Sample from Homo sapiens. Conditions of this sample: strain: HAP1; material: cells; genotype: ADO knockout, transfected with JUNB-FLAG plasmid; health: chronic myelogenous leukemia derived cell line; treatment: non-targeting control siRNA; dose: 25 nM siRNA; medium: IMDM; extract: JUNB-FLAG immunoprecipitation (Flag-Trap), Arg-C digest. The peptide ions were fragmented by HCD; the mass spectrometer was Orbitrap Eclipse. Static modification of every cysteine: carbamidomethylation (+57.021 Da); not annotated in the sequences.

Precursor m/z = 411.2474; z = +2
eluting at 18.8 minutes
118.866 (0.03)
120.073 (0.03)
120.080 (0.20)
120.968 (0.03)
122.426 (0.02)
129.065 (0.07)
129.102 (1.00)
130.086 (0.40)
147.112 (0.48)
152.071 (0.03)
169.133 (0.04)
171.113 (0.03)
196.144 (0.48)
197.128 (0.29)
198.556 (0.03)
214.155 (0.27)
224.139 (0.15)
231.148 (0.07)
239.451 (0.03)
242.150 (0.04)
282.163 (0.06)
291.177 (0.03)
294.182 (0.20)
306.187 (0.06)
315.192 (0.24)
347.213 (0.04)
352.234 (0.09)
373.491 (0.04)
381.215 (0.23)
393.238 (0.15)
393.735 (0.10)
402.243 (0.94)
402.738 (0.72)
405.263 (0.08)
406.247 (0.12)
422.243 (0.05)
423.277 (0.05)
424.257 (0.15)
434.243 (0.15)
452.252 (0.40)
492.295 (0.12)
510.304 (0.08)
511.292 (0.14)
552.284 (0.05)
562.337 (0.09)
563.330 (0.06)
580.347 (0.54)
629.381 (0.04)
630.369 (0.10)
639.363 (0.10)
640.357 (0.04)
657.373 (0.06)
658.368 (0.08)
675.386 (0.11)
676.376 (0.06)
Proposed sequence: QIKASFK (very strong)
Calculated mass: 820.4807 Da
Mass error: -0.5 ppm
Backbone bonds with an ion: 5 of 6
Species: Homo sapiens
Precursor neutral mass: 820.480 Da
Residues the ladder does not order: Q1-I2
Annotation: y1-H2O (129.102), precursor-H2O^2 (402.243), precursor-NH3^2 (402.738), y5 (580.347), y1 (147.112), y4 (452.252), y1-NH3 (130.086), a2 (214.155), y3 (381.215), immonium F (120.080), y2 (294.182), b2-H2O (224.139), y4-H2O (434.243), b4-NH3 (424.257), b5-NH3 (511.292), b6 (675.386), y5-H2O (562.337), b3-H2O (352.234), b5-H2O (510.304), b6-H2O (657.373), y5-NH3^2 (282.163), b4-H2O (423.277), b2 (242.150)